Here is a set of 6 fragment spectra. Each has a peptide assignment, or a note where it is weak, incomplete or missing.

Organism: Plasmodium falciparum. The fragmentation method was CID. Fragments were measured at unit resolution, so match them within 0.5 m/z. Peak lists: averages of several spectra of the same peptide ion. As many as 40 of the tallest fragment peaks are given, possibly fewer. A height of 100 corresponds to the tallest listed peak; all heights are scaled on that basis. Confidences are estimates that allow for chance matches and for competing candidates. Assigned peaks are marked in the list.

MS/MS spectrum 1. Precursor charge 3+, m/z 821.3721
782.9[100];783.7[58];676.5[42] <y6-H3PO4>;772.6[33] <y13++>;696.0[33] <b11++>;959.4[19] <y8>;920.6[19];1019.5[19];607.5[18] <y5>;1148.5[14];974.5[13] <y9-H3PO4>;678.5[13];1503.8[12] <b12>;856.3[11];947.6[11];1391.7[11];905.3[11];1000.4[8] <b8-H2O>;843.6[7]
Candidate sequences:
1. [Acetyl]-ADRYENQVENELGKS[Phospho]MTSLR | possible
2. [Acetyl]-ADRYENQVENELGKSMTS[Phospho]LR | unlikely
3. [Acetyl]-ADRYENQVENELGKSMT[Phospho]SLR | unlikely

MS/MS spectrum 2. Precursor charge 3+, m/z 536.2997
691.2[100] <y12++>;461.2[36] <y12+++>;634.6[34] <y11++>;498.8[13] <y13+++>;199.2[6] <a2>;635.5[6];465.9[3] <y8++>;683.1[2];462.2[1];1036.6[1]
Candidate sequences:
1. IILISHC[Carbamidomethyl]GRPDGLR | possible

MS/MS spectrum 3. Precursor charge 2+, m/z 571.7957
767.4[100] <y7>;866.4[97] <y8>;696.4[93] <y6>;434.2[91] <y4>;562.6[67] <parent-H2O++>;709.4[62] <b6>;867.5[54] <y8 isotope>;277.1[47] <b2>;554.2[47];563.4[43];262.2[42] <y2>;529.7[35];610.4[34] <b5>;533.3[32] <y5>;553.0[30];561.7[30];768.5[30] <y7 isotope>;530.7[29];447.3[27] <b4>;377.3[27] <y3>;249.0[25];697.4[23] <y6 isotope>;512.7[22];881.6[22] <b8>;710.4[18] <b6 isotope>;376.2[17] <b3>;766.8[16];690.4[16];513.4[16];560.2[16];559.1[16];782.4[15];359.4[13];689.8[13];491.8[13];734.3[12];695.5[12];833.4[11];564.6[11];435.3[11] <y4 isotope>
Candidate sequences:
1. LYVAYVGDSR | confident
Modifications: none | Molecular formula: C52H79N13O16 | Residues the ladder does not order: L1-Y2, S9-R10

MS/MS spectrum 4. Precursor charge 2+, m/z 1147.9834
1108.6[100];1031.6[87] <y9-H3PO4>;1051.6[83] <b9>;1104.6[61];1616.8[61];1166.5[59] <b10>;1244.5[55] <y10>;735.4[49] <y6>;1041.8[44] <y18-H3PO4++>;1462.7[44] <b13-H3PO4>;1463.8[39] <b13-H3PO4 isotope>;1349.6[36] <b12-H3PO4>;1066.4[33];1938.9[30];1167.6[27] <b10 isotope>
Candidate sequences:
1. DIIQHNTNDDNS[Phospho]LMNDDIK | probable
Modifications: phosphorylation on S12 | Molecular formula: C89H144N27O40PS | Residues the ladder does not order: D1-D9, N11-L13, M14-K19

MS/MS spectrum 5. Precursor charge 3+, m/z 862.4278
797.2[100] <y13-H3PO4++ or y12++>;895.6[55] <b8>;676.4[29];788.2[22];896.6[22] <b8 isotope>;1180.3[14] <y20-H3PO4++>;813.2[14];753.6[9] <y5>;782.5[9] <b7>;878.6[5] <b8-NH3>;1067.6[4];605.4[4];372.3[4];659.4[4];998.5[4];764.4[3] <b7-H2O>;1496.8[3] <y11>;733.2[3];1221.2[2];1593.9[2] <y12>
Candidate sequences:
1. KTNPLDLLPPSNFS[Phospho]LDEWKYK | possible
2. KTNPLDLLPPS[Phospho]NFSLDEWKYK | possible

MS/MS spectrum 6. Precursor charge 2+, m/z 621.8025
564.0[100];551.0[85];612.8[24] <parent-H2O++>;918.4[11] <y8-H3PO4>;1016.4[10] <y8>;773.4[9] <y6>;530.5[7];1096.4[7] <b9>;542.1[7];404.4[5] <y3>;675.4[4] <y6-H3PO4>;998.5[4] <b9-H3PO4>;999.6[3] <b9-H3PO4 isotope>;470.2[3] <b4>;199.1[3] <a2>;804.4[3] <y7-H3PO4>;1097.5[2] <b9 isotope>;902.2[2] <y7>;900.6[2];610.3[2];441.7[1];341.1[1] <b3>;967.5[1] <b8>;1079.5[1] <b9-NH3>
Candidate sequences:
1. ILNES[Phospho]TTKEK | possible
2. ILNESTT[Phospho]KEK | unlikely
3. ILNEST[Phospho]TKEK | unlikely